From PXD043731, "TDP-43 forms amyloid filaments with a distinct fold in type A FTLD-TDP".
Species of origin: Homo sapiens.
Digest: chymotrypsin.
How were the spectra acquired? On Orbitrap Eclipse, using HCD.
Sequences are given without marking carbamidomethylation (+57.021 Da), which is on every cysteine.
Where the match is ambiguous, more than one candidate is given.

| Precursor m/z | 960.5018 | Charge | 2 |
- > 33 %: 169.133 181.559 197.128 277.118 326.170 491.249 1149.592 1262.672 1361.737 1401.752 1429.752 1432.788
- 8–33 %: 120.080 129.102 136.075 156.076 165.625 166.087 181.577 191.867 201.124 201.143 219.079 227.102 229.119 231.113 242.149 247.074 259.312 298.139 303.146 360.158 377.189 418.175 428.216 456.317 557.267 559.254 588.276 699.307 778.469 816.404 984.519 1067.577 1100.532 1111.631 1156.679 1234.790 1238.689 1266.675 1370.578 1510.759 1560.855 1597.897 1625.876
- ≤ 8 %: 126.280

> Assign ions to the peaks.
166.087 y1 +F
491.249 y4 +PVE
1149.592 y9
1262.672 y10 +L
1361.737 y11 +V
1432.788 y12 +A
1560.855 y13 +Q
247.074 b2 +MD
360.158 b3 +L
559.254 b5 +QA
1266.675 b11
1429.752 b12 +Y
1625.876 b14 +PV
277.118 y2-H2O
219.079 a2
1238.689 a11
1401.752 a12
169.133 int. PV-CO
197.128 int. PV
201.124 int. DL-CO
229.119 int. DL
242.149 int. LQ
326.170 int. PVE
428.216 int. DLQA
120.080 imm. F
136.075 imm. Y

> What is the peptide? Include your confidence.
#1 MDLQAVLPRELYPVEF [0.99]

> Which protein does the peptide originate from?
Sigma intracellular receptor 2 (TMEM97, Q5BJF2), residues 28 to 43.